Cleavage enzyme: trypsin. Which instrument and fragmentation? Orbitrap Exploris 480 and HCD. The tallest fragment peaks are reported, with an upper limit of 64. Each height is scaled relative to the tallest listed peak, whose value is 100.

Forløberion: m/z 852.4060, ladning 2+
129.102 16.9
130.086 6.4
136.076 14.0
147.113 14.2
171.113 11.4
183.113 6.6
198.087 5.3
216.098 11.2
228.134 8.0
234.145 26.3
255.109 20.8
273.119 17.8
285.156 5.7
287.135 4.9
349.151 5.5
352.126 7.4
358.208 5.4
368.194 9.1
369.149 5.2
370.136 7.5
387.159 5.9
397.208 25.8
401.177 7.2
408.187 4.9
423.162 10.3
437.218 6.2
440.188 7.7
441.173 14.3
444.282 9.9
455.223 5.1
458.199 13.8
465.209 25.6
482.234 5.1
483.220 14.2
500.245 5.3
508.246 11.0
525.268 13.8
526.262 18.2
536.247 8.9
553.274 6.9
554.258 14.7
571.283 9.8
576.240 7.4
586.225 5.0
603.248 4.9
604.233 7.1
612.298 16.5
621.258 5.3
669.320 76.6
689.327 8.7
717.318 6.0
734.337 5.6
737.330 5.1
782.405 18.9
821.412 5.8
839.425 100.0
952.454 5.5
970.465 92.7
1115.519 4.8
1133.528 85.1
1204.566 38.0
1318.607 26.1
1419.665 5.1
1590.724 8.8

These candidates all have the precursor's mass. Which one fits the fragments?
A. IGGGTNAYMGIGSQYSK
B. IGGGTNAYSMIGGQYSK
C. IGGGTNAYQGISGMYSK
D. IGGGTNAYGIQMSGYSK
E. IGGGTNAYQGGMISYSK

Option A. b and y ions matched: 19 for A, 16 for B, 15 for C, 15 for D and 15 for E.

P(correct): 0.99
What each peak is: {"147.11": "y1", "234.15": "y2", "397.21": "y3", "525.27": "y4", "612.30": "y5", "669.32": "y6", "782.41": "y7", "839.43": "y8", "970.47": "y9", "1133.53": "y10", "1204.57": "y11", "1318.61": "y12", "1419.67": "y13", "1590.72": "y16", "171.11": "b2", "228.13": "b3", "285.16": "b4", "500.25": "b6", "571.28": "b7", "129.10": "y1-H2O", "130.09": "y1-NH3", "821.41": "y8-H2O", "952.45": "y9-H2O", "1115.52": "y10-H2O", "368.19": "b5-H2O", "482.23": "b6-H2O", "483.22": "b6-NH3", "553.27": "b7-H2O", "554.26": "b7-NH3", "717.32": "b8-NH3", "198.09": "internal-TN-H2O", "216.10": "internal-TN", "255.11": "internal-GTN-H2O", "273.12": "internal-GTN", "287.14": "internal-TNA", "349.15": "internal-NAY", "136.08": "immonium Y"}